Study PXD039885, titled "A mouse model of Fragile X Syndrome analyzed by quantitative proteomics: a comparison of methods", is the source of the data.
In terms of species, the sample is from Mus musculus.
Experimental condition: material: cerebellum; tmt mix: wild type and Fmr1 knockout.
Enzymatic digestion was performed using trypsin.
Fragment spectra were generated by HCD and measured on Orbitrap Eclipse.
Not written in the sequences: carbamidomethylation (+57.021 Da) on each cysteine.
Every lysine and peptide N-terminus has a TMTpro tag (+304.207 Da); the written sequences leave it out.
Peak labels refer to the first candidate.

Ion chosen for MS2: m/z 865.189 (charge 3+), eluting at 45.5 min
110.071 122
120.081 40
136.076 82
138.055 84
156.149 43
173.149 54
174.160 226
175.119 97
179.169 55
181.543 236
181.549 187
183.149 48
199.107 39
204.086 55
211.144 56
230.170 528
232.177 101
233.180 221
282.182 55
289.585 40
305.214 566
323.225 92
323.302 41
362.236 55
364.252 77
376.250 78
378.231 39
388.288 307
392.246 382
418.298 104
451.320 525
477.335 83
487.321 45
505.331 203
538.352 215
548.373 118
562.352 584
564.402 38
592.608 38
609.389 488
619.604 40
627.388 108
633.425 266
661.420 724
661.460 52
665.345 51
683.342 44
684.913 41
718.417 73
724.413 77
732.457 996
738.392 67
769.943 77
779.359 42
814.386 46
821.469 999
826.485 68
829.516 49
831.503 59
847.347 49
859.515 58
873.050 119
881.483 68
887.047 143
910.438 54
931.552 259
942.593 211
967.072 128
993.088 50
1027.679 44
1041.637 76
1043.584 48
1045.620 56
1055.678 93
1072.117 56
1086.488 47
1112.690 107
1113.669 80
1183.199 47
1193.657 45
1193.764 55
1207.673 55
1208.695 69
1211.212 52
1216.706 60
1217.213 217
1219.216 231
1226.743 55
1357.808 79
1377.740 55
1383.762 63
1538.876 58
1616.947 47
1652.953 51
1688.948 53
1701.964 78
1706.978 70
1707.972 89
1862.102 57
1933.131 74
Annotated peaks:
mz,ion
183.15,internal PL-28
211.14,internal PL
282.18,internal APL
305.21,intact tag
364.25,a1
392.25,b1
451.32,y1
477.34,a2
487.32,b2-18
505.33,b2
538.35,y2
562.35,b3
609.39,y3
627.39,y6(2+)
633.43,a4
661.42,b4
718.42,internal GNNK
724.41,y4
732.46,b5
769.94,y9(2+)
821.47,y5
826.49,y10(2+)
829.52,b6
859.52,precursor-17(3+)
887.05,b12(2+)
931.55,y12(2+)
942.59,b7
967.07,y13(2+)
993.09,b14(2+)
1027.68,a8
1055.68,b8
1072.12,b16(2+)
1112.69,b9
1226.74,b10
1538.88,y9
1862.10,y12
1933.13,y13
Top candidate: SLGVAPLLGNNKPDASK [99%]
Modified residues: only the fixed ones; Molecular formula: C97[13C]21H200N24[15N]6O33; Bond coverage: 16 of 16; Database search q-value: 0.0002; From protein: Transport and Golgi organization protein 1 homolog (Mia3, Q8BI84); Position in protein: 559-575; Precursor neutral mass: 2592.545 Da; Stretches of unproven order: none